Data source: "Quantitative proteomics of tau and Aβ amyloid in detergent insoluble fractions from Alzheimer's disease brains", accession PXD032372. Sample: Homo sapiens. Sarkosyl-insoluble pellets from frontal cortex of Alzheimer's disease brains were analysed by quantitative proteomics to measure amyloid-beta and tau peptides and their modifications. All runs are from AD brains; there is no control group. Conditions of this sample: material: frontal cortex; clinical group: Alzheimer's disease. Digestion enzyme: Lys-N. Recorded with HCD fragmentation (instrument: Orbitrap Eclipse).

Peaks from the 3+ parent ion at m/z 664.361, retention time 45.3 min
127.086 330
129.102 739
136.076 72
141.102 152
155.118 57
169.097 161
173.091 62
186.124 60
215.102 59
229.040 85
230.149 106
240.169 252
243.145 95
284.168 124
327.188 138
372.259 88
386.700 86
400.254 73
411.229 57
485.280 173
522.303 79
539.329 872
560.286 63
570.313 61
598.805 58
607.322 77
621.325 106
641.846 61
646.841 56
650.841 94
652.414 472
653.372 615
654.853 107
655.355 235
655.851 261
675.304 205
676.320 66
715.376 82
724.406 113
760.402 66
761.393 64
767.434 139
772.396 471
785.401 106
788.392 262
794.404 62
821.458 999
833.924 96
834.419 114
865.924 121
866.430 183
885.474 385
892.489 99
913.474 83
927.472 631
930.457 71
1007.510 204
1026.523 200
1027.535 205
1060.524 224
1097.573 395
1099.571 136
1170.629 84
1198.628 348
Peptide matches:
* K[Carbamidomethyl]QTAASAGLVDAPAPAPAAAR | 60%
Neutral mass: 1990.061 Da
Labelled peaks: 243.15 -> y5++ | 327.19 -> y7++ | 386.70 -> b8++ | 411.23 -> y9++ | 485.28 -> y5 | 653.37 -> y7 | 715.38 -> b7 | 724.41 -> y8 | 772.40 -> b8 | 821.46 -> y9 | 885.47 -> b9 | 892.49 -> y10 | 1007.51 -> y11 | 1099.57 -> b11 | 1170.63 -> b12